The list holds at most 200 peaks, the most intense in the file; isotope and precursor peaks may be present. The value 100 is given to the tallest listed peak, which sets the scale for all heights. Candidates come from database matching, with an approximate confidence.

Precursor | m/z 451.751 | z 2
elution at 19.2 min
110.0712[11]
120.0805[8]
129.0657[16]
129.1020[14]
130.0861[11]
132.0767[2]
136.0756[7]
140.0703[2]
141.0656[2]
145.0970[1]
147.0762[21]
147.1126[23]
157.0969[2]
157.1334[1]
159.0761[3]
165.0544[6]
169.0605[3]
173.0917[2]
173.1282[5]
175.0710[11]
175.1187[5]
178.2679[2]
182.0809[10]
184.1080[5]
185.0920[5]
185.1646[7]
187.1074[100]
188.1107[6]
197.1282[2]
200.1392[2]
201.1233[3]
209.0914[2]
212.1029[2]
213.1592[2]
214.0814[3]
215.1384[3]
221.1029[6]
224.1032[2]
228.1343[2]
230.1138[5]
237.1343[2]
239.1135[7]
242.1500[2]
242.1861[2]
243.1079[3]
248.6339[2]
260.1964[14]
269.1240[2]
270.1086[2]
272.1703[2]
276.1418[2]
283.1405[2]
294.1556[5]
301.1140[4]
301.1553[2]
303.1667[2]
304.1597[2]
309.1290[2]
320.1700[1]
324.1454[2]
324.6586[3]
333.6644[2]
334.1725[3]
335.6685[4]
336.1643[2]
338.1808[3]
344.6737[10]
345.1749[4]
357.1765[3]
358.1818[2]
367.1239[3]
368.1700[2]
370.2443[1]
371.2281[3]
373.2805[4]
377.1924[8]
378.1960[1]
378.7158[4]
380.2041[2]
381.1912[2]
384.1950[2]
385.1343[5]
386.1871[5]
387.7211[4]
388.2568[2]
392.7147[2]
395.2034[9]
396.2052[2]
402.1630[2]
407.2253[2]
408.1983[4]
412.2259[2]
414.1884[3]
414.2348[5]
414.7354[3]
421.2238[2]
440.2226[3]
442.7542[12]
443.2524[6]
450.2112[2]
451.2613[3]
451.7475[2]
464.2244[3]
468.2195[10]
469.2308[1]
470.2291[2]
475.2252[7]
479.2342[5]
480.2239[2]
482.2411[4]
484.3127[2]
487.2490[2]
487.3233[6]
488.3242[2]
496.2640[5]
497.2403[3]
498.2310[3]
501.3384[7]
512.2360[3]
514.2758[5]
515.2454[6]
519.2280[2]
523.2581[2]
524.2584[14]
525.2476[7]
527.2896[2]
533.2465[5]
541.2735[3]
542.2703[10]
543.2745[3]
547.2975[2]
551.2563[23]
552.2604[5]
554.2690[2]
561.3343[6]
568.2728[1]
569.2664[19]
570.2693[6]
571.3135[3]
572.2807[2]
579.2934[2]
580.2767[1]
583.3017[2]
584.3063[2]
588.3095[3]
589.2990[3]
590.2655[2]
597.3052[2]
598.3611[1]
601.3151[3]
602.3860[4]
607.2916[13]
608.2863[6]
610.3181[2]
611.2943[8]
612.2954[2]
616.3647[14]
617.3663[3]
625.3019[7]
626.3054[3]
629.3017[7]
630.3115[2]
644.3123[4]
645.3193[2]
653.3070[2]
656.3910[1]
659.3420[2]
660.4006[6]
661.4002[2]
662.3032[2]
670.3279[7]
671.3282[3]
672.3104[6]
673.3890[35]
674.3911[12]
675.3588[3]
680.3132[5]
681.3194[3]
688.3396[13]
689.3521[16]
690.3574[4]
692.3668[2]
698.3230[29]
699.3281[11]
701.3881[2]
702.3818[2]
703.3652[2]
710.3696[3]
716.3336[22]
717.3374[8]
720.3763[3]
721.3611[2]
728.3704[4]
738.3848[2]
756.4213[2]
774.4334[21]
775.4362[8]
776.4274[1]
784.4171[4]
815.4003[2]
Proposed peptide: GATGENLLK 0.99
Molecular formula: C38H67N11O14; Calculated mass: 901.4869 Da; Intensity explained: 21%; Bond coverage: 7 of 8; Precursor neutral mass: 901.487 Da; Stretches of unproven order: G1-A2
Identified fragments: 129.0657 b2, 129.1020 y1-H2O, 130.0861 y1-NH3, 147.1126 y1, 212.1029 b3-H2O, 230.1138 b3, 242.1861 y2-H2O, 260.1964 y2, 269.1240 b4-H2O, 301.1140 internal GEN, 357.1765 internal ENL, 358.1818 internal ENL isotope, 373.2805 y3, 378.7158 y7-H2O++, 387.7211 y7++, 402.1630 internal TGEN, 414.2348 y8-H2O++, 414.7354 y8-H2O++ isotope, 451.7475 precursor++, 487.3233 y4, 488.3242 y4 isotope, 598.3611 y5-H2O, 616.3647 y5, 617.3663 y5 isotope, 673.3890 y6, 674.3911 y6 isotope, 756.4213 y7-H2O, 774.4334 y7, 775.4362 y7 isotope

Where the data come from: The digest was prepared with trypsin. Fragmentation by HCD; spectra measured on LTQ Orbitrap.